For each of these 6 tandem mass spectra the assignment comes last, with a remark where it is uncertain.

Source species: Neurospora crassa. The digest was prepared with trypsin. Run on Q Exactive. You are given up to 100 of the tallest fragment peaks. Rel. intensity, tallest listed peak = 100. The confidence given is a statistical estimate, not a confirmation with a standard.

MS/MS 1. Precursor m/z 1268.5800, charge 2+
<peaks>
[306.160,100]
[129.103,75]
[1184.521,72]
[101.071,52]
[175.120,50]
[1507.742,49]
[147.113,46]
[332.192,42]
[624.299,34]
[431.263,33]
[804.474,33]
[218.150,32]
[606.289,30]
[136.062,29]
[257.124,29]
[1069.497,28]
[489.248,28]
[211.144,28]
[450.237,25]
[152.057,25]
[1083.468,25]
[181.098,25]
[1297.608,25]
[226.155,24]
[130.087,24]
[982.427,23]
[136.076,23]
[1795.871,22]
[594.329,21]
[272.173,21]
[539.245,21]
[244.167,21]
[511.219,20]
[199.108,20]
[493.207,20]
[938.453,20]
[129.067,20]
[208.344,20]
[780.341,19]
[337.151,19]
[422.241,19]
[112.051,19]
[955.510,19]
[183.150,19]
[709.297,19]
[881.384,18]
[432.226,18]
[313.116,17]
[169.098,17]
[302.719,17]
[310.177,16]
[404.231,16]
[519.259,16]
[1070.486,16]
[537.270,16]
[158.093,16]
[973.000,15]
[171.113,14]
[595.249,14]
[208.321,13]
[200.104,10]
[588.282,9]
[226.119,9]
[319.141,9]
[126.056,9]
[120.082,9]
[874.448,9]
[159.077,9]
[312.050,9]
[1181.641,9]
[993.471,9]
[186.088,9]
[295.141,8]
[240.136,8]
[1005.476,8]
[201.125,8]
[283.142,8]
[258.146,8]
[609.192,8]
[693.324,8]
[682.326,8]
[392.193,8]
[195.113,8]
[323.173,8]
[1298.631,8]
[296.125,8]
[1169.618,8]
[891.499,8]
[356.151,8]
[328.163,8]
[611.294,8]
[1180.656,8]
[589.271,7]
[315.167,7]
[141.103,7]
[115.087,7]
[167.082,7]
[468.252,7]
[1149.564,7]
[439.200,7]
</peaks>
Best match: SSSS[Phospho]PTISSNPLLTTTTANSSDMR via the M+1 peak
Match probability: 45%
Also possible: S[Phospho]SSSPTISSNPLLTTTTANSSDMR via the M+1 peak, 25%; SSS[Phospho]SPTISSNPLLTTTTANSSDMR via the M+1 peak, 10%; SS[Phospho]SSPTISSNPLLTTTTANSSDMR via the M+1 peak, 5%
Source protein: RING-type domain-containing protein (NCU06437, Q7RYY0)
Protein's organism: Neurospora crassa
Precursor neutral mass: 2535.145 Da (M+1 peak)
Peak identities (top candidate):
y1-NH3: 158.093
y1: 175.120
y2: 306.160
y5: 595.249
b6-H2O: 609.192
y6: 709.297
y7: 780.341
y8: 881.384
y9: 982.427
y19++: 1005.476
y10: 1083.468
y11: 1184.521
y12: 1297.608
y14: 1507.742
y17: 1795.871

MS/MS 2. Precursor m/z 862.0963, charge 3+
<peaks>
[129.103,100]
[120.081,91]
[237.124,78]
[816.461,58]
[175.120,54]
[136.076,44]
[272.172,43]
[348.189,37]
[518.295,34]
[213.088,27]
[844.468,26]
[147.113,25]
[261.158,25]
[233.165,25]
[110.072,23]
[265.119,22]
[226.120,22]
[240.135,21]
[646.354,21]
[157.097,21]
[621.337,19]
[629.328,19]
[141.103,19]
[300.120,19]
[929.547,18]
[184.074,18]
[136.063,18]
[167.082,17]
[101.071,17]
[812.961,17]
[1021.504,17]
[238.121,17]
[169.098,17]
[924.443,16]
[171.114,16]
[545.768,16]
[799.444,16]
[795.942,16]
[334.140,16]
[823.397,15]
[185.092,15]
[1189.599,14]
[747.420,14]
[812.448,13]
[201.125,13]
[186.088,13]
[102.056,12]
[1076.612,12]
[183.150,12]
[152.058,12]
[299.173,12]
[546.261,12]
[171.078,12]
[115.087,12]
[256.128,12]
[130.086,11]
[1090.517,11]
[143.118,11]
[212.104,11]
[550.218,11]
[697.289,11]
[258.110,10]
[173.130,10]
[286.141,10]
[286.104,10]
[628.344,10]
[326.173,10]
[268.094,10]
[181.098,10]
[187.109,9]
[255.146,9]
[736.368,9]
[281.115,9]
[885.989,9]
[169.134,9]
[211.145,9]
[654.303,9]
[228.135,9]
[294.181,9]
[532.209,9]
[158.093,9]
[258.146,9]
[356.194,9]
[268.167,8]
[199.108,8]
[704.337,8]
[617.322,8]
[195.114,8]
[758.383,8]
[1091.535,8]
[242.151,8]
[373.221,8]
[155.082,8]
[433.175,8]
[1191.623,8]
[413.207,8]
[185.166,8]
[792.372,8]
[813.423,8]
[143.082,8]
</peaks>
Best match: IKEQLATVSPDLVS[Phospho]PTSDTFTPR via the M+2 peak
Match probability: 80%
Also possible: IKEQLATVS[Phospho]PDLVSPTSDTFTPR via the M+2 peak, 5%
Source protein: Involucrin repeat protein (NCU02793, V5IRA6)
Protein's organism: Neurospora crassa
Precursor neutral mass: 2583.267 Da (M+2 peak)
Peak identities (top candidate):
imm(Q): 101.071
imm(E): 102.056
imm(F): 120.081
y1-NH3: 158.093
y1: 175.120
y2-NH3: 255.146
y2: 272.172
y3-NH3: 356.194
y3: 373.221
y10-H3PO4++: 545.768
y5: 621.337
y6: 736.368
y7: 823.397
y8: 924.443
y9: 1021.504
y10-H3PO4: 1090.517
y11-H3PO4: 1189.599

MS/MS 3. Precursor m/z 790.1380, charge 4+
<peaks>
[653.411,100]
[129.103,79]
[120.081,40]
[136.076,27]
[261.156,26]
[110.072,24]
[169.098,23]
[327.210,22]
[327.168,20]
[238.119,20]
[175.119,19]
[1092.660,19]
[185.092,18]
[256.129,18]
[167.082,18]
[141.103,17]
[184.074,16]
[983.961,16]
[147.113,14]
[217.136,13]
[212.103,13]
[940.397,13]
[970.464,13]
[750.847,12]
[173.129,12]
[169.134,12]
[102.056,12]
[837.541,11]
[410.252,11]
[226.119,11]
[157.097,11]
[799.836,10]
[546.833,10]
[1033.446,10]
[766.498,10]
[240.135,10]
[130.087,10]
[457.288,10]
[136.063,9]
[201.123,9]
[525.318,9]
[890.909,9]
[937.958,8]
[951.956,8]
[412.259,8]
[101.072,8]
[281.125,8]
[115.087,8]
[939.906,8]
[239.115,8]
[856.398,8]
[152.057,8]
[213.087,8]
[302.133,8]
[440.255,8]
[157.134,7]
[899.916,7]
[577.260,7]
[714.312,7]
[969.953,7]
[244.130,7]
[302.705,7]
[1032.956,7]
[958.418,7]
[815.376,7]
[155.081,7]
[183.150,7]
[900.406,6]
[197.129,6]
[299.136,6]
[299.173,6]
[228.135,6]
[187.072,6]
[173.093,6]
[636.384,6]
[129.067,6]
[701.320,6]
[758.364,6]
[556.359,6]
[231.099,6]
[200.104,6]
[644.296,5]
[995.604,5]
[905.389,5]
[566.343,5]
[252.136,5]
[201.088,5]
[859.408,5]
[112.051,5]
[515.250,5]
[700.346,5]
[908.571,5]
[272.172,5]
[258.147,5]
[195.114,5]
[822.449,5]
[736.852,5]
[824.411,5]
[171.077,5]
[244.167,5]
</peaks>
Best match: NS[Phospho]M[Oxidation]RPATESREGSVPNSPAPSAALPVGRPK via the M+1 peak
Match probability: 65%
Also possible: NSM[Oxidation]RPAT[Phospho]ESREGSVPNSPAPSAALPVGRPK via the M+1 peak, 10%; NSM[Oxidation]RPATES[Phospho]REGSVPNSPAPSAALPVGRPK via the M+1 peak, 10%; NSM[Oxidation]RPATESREGS[Phospho]VPNSPAPSAALPVGRPK via the M+1 peak, 5%
Source protein: Translation initiation factor 4B (NCU00457, Q7RXY7)
Protein's organism: Neurospora crassa
Precursor neutral mass: 3156.523 Da (M+1 peak)
Peak identities (top candidate):
imm(E): 102.056
y1-H2O: 129.103
y1-NH3: 130.087
y1: 147.113
b2-H3PO4: 184.074
int GSV-H2O: 226.119
int SPA-H2O: 238.119
int GSV: 244.130
y2: 244.167
int SPA: 256.129
int PNS-H2O: 281.125
int PNS: 299.136
int APSA: 327.168
y6++: 327.210
int PVGR: 410.252
int PSAAL: 440.255
y4: 457.288
y11++: 546.833
y5: 556.359
y6-NH3: 636.384
y6: 653.411
b13-H3PO4++: 701.320
b14-H3PO4++: 750.847
y7: 766.498
b14++: 799.836
y8: 837.541
b16-H3PO4++: 856.398
b17-H3PO4++: 899.916
b16++: 905.389
y9: 908.571
b17-H2O++: 939.906
b17-NH3++: 940.397
b19-H3PO4++: 983.961
y10: 995.604
b19++: 1032.956
y11: 1092.660

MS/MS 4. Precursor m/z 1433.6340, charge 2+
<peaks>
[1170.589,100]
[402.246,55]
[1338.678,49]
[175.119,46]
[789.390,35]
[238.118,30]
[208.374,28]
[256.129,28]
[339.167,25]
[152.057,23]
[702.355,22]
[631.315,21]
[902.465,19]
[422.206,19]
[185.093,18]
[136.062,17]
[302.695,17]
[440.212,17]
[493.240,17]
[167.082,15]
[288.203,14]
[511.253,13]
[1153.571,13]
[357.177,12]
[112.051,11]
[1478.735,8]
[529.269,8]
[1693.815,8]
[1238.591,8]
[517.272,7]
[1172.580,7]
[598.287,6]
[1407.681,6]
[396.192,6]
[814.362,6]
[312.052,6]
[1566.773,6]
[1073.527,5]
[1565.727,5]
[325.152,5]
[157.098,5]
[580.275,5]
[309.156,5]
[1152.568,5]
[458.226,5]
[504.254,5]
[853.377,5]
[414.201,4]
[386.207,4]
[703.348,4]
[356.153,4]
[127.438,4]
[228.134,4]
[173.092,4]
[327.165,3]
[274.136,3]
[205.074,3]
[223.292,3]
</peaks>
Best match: PSATTASTNGANGASAS[Phospho]PAPGNLSANDNIR via the M+2 peak
Match probability: 75%
Also possible: PSATTAS[Phospho]TN[Deamidated]GANGASASPAPGNLSANDNIR via the M+1 peak, 10%
Source protein: Probable ATP-citrate synthase subunit 1 (B14D6.310, Q8X097)
Protein's organism: Neurospora crassa
Precursor neutral mass: 2865.253 Da (M+2 peak)
Peak identities (top candidate):
a2: 157.098
b2-H2O: 167.082
int AT: 173.092
y1: 175.119
b2: 185.093
a3: 228.134
b3-H2O: 238.118
b3: 256.129
y2: 288.203
b4-H2O: 339.167
b4: 357.177
y3: 402.246
b5-H2O: 440.212
b5: 458.226
b6-H2O: 511.253
y4: 517.272
b6: 529.269
b7-H2O: 598.287
y5: 631.315
y6: 702.355
y7: 789.390
b9-NH3: 814.362
y8: 902.465
y10: 1073.527
y11-H2O: 1152.568
y11-NH3: 1153.571
y11: 1170.589
y13: 1338.678
y14-H3PO4: 1407.681
y15-H3PO4: 1478.735
y18-H3PO4: 1693.815

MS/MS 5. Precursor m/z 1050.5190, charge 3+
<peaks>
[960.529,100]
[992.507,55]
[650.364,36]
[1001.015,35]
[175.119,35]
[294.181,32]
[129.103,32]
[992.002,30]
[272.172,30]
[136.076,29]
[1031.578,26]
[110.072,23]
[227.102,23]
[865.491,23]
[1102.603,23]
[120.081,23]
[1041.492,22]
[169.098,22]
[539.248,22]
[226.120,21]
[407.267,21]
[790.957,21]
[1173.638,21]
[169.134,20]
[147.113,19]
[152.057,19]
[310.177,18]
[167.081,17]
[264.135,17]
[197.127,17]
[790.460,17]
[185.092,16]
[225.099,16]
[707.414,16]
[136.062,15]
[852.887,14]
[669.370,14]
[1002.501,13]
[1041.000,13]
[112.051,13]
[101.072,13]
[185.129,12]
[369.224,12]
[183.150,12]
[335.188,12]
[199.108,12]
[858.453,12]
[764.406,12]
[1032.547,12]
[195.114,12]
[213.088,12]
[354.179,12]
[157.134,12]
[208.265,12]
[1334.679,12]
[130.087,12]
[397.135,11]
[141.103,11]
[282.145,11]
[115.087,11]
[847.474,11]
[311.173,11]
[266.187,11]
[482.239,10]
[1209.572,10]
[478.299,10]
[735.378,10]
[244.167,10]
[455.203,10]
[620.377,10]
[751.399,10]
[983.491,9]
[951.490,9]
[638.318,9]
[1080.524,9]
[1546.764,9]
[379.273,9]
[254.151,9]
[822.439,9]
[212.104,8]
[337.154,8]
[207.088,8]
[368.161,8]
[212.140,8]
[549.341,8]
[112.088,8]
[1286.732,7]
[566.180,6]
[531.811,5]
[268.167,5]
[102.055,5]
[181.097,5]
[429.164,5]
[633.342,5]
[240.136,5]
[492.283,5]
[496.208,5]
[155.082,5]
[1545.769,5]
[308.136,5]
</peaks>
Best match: SDPEPQQQS[Phospho]PPLPSPPVLAAAPVNPPSPPR via the M+2 peak
Match probability: 35%
Also possible: SDPEPQQQ[Deamidated]S[Phospho]PPLPSPPVLAAAPVNPPSPPR via the M+1 peak, 20%; SDPEPQQ[Deamidated]QS[Phospho]PPLPSPPVLAAAPVNPPSPPR via the M+1 peak, 15%; SDPEPQ[Deamidated]QQS[Phospho]PPLPSPPVLAAAPVNPPSPPR via the M+1 peak, 10%
Precursor neutral mass: 3148.535 Da (M+2 peak)
Peak identities (top candidate):
imm(Q): 101.072
imm(E): 102.055
imm(R-NH3): 112.088
y1: 175.119
int AAP: 240.136
int PSP-H2O: 264.135
int APV: 268.167
y2: 272.172
int PSP: 282.145
int PPV: 294.181
int PVN: 311.173
int PQQ: 354.179
y3: 369.224
int PPVL: 407.267
b4: 429.164
int PQQQ: 482.239
int PPLPS: 492.283
int PPVLAA: 549.341
y6-NH3: 633.342
y6: 650.364
y7: 764.406
y16++: 790.460
y16++ iso1: 790.957
y9: 960.529
y10: 1031.578
y11: 1102.603
y12: 1173.638
y13: 1286.732

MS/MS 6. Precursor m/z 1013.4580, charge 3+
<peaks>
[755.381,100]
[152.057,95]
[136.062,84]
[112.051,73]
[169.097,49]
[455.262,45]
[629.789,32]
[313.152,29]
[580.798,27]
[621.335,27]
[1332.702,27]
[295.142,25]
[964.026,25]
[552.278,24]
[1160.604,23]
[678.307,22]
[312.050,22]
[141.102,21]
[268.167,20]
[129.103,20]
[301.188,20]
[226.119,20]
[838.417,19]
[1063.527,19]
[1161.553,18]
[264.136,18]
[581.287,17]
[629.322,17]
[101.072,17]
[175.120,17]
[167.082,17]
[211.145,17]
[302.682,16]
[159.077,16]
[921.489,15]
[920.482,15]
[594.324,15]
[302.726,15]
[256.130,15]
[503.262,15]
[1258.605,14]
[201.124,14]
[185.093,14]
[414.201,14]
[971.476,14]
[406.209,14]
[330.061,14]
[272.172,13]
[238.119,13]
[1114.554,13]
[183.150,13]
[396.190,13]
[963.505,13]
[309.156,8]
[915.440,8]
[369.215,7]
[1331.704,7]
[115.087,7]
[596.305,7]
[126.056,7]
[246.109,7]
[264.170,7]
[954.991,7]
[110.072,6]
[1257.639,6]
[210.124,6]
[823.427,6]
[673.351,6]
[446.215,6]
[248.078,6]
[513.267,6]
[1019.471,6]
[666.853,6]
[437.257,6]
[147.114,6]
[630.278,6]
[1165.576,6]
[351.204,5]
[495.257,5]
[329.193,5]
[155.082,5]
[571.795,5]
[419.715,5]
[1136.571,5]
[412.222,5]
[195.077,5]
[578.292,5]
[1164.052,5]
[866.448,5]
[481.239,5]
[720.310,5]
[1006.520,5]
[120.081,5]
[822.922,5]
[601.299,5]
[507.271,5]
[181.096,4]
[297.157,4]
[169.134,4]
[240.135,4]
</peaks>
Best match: TGSPAVTPGPGHNLSAAS[Phospho]PPPQT[Phospho]PGGSQGPR via the M+1 peak
Match probability: 45%
Also possible: TGSPAVT[Phospho]PGPGHNLSAASPPPQT[Phospho]PGGSQGPR via the M+1 peak, 30%; TGSPAVTPGPGHNLS[Phospho]AASPPPQT[Phospho]PGGSQGPR via the M+1 peak, 15%
Source protein: Transcription initiation factor TFIID subunit 7 (NCU03095, Q7SCZ2)
Protein's organism: Neurospora crassa
Precursor neutral mass: 3037.352 Da (M+1 peak)
Peak identities (top candidate):
imm(Q): 101.072
imm(H): 110.072
b2: 159.077
y1: 175.120
int SPA-H2O: 238.119
b3: 246.109
int SPA: 256.130
y5-NH3++: 264.136
int PAV: 268.167
y2: 272.172
int PGPG: 309.156
int GSPA: 313.152
y3: 329.193
int PAVT: 369.215
b5-H2O: 396.190
b5: 414.201
y9-H3PO4++: 419.715
int PGPGH: 446.215
b6-H2O: 495.257
b6: 513.267
b13-H2O++: 578.292
y12-H3PO4++: 580.798
b7-H2O: 596.305
y6: 601.299
y13-H3PO4++: 629.322
y12++: 629.789
y13++: 678.307
y8: 755.381
y9-H3PO4: 838.417
y11-H3PO4: 1063.527
y13-H3PO4: 1257.639